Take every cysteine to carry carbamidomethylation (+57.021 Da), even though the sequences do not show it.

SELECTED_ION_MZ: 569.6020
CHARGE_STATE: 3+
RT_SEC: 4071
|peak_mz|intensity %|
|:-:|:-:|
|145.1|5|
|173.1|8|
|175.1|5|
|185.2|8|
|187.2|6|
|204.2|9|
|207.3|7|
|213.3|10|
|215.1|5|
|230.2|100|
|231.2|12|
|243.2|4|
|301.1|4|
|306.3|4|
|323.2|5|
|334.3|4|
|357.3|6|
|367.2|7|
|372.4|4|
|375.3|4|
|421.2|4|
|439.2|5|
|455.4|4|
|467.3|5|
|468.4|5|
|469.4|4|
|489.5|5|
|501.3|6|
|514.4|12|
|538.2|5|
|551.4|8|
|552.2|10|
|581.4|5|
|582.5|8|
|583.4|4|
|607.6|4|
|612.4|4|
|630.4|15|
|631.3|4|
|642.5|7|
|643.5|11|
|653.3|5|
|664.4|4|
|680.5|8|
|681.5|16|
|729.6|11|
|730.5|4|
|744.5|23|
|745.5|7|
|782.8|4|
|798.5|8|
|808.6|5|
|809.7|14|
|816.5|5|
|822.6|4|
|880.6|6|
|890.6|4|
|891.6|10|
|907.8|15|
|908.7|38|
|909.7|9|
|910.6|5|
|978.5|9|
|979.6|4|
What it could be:
1. KGEGEEVSFTEFYGK (99%)
Precursor error: +0.4 ppm
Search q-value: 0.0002
From protein: ABC transporter, ATP-binding protein, Ycf16 family (DR_2107, Q9RSL7)
Residues: 111-125
Residues whose order the peaks leave open: K1-G4, G14-K15
Assigned peaks:
m/z 204.2: y2
m/z 367.2: y3
m/z 372.4: b4
m/z 501.3: b5
m/z 514.4: y4
m/z 612.4: b6-H2O
m/z 630.4: b6
m/z 631.3: b6 13C
m/z 643.5: y5
m/z 744.5: y6
m/z 745.5: y6 13C
m/z 798.5: b8-H2O
m/z 816.5: b8
m/z 891.6: y7
m/z 978.5: y8
m/z 979.6: y8 13C

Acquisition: Digestion: trypsin. Ions fragmented via HCD. MS2 resolution: low (0.5 m/z tolerance).